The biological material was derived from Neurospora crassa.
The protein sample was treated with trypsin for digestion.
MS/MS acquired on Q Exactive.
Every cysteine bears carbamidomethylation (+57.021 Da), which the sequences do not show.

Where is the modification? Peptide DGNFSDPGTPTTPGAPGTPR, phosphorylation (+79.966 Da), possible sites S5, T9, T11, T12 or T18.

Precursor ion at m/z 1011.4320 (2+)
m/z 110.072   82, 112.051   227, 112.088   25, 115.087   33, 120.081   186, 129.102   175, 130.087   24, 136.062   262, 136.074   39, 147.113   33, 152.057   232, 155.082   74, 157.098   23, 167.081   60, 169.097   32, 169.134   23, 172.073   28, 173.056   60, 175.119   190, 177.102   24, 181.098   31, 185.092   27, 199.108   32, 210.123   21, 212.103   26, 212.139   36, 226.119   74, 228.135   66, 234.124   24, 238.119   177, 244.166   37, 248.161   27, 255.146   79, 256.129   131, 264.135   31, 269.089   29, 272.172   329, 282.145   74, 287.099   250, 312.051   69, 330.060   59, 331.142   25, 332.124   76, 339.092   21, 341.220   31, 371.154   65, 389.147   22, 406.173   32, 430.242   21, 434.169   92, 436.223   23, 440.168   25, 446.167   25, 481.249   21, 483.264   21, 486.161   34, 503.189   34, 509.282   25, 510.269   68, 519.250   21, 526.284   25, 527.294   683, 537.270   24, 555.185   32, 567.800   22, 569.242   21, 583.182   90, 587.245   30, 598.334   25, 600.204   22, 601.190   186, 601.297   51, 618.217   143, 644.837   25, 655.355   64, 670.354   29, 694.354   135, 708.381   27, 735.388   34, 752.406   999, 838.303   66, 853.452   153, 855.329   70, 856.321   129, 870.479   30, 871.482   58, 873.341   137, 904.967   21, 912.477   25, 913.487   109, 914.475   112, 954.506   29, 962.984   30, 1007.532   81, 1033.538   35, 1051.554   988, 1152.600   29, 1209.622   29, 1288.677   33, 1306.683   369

The site turns out to be S5: DGNFS[Phospho]DPGTPTTPGAPGTPR. The observation of y12 at 1152.600, y13 at 1209.622 and y14 at 1306.683 is consistent with S5 and inconsistent with T9. On the basis of y10 at 954.506, y11 at 1051.554 and y14 at 1306.683, the site that fits is S5, not T11. ion(s): y9 at 853.452, y11 at 1051.554 and y14 at 1306.683 | fits: S5 | does not fit: T12.

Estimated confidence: 99%
Annotated peaks: 112.088 imm. R-NH3, 120.081 imm. F, 155.082 PG internal, 169.097 AP internal, 172.073 GN internal, 173.056 b2, 175.119 y1, 181.098 TP-H2O internal, 199.108 TP internal, 226.119 PGA internal, 238.119 PGT-H2O internal, 255.146 y2-NH3, 256.129 PGT internal, 269.089 b3-H2O, 272.172 y2, 287.099 b3, 371.154 DPGT internal, 406.173 a4, 430.242 y4, 434.169 b4, 503.189 b5-H3PO4, 509.282 y5-H2O, 510.269 y5-NH3, 526.284 y11 2+, 527.294 y5, 567.800 y12-H2O 2+, 598.334 y6, 618.217 b6-H3PO4, 644.837 y14-H2O 2+, 655.355 y7, 735.388 y8-NH3, 752.406 y8, 853.452 y9, 873.341 b9-H3PO4, 954.506 y10, 1033.538 y11-H2O, 1051.554 y11, 1152.600 y12, 1209.622 y13, 1288.677 y14-H2O, 1306.683 y14